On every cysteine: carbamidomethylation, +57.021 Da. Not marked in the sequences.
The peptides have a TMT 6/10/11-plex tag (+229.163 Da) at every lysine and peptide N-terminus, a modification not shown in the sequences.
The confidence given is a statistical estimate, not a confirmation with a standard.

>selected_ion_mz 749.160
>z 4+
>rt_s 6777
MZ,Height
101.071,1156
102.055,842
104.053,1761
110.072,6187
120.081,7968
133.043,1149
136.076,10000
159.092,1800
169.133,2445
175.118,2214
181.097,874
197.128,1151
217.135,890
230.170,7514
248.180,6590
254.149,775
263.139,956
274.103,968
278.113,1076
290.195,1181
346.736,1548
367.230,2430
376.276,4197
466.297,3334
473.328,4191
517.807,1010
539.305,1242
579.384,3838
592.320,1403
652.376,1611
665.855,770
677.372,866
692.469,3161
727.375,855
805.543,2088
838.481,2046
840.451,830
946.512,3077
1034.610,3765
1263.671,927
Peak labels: 104.05 immonium M; 110.07 immonium H; 136.08 immonium Y; 169.13 int. PV-CO; 175.12 y1; 197.13 int. PV; 230.17 tag ion; 274.10 int. TDG; 278.11 int. YN; 290.20 b3++; 346.74 b4++; 367.23 b1; 466.30 b2; 517.81 y9++; 539.31 y4; 579.38 b3; 652.38 y5; 692.47 b4; 805.54 b5; 838.48 y7; 1034.61 y9; 1263.67 y12
Possible sequences:
1. HVIILMTDGLYNMGGDPVSVIHNIR (0.90)
Modified residues: only the fixed ones | Monoisotopic mass: 2992.5830 Da | Explained intensity: 61% | From protein: Complement factor B (CFB, A0A8C0RS56) | Residues: 412-436 | Observed mass: 2992.611 Da | Order not fixed by the main ion series: M6-M13, G14-D16, P17-V18, S19-V20, H22-I24

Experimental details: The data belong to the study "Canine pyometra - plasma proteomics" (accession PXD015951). Species of origin: Canis lupus familiaris. Sample details: material: blood plasma. Protein cleavage by trypsin. These spectra were measured on Q Exactive Plus.